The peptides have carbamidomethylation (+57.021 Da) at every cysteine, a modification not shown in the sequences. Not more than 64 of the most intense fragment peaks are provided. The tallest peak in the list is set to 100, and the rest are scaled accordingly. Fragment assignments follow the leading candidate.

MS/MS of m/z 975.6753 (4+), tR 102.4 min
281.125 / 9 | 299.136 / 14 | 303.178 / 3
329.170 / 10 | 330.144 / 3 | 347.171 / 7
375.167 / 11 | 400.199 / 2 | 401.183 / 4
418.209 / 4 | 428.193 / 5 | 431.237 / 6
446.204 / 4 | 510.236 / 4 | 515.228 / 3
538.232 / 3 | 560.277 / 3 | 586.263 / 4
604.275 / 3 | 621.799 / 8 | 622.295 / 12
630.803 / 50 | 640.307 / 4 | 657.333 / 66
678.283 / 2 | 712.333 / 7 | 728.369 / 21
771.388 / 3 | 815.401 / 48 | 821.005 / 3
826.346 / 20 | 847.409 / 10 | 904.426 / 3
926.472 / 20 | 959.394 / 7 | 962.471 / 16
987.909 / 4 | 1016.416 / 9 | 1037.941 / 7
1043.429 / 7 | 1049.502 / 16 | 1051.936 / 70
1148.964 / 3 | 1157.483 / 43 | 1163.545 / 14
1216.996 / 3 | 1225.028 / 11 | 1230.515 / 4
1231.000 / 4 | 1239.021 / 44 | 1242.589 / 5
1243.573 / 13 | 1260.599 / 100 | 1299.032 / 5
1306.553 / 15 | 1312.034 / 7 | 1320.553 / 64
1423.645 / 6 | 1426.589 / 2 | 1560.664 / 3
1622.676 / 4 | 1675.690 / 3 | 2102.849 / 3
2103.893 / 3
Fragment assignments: 303.178 (y2 +QR) | 431.237 (y3 +Q) | 560.277 (y4 +E) | 657.333 (y5 +P) | 329.170 (y5(2+)) | 728.369 (y6 +A) | 815.401 (y7 +S) | 962.471 (y8 +F) | 1049.502 (y9 +S) | 1163.545 (y10 +N) | 1260.599 (y11 +P) | 630.803 (y11(2+)) | 712.333 (y12(2+) +Y) | 847.409 (b7) | 904.426 (b8 +G) | 1560.664 (b13) | 1675.690 (b14 +D) | 959.394 (b16(2+) +NQ) | 987.909 (b17(2+) +G) | 1016.416 (b18(2+) +G) | 2102.849 (b19 +A) | 1051.936 (b19(2+)) | 1157.483 (b21(2+) +PN) | 1239.021 (b22(2+) +Y) | 826.346 (b22(3+)) | 1320.553 (b23(2+) +Y) | 640.307 (y5-NH3) | 1242.589 (y11-H2O) | 1243.573 (y11-NH3) | 621.799 (y11-H2O(2+)) | 622.295 (y11-NH3(2+)) | 1043.429 (b19-NH3(2+)) | 1148.964 (b21-NH3(2+)) | 1312.034 (b23-NH3(2+)) | 281.125 (internal-PNS-H2O) | 299.136 (internal-PNS) | 375.167 (internal-PNY) | 446.204 (internal-APNY) | 538.232 (internal-PNYY) | 604.275 (internal-PNSFSA)
Candidate: VANYQRDGPMCMHDNQGGAPNYYPNSFSAPEQQR (near certain, 99%)
Modifications: only the fixed ones
Formula: C164H239N51O55S3
Precursor error: +2.2 ppm
Intensity explained: 85%
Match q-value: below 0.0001
Organism: Mus musculus
Observed mass: 3898.672 Da

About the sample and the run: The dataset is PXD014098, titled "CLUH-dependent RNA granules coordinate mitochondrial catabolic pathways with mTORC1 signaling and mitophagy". Sample: Mus musculus. Conditions of this sample: material: primary hepatocytes; genotype: liver-specific Cluh knockout. The proteins were cleaved with trypsin. Mass spectrometer: Q Exactive. Fragmentation method: HCD.